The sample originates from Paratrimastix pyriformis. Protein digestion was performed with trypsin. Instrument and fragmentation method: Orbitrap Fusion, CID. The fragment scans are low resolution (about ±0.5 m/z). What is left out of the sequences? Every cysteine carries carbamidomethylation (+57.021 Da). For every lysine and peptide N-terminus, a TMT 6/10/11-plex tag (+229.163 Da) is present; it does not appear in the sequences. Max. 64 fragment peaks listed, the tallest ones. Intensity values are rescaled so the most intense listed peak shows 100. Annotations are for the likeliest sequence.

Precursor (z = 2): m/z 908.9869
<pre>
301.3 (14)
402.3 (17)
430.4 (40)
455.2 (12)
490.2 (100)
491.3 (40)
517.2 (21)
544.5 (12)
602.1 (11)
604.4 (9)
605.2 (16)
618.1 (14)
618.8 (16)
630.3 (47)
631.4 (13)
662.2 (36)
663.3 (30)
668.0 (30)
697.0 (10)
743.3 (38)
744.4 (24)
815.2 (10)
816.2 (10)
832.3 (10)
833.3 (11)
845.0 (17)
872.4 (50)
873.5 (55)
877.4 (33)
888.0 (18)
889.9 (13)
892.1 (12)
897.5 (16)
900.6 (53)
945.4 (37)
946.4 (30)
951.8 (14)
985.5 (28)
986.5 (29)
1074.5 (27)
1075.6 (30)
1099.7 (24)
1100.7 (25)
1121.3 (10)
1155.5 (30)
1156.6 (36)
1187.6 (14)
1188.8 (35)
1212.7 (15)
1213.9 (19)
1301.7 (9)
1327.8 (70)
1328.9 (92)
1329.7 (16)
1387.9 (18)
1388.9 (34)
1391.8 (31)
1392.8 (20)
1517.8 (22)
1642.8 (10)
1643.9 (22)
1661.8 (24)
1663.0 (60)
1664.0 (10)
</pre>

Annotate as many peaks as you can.
ion	m/z
b1	301.3
a2	402.3
b2	430.4
y3	490.2
y3 isotope	491.3
b3	517.2
y4	605.2
b4	630.3
b4 isotope	631.4
b5	743.3
y6	832.3
b6	872.4
y7	945.4
b7	985.5
y8	1074.5
b8	1099.7
y9	1187.6
b9	1212.7
b10	1327.8
b12	1642.8

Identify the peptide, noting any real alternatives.
AESLLELNIDWER (0.99)

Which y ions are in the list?
y3, y4, y6, y7, y8 and y9.

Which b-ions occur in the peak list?
b1, b2, b3, b4, b5, b6, b7, b8, b9, b10 and b12.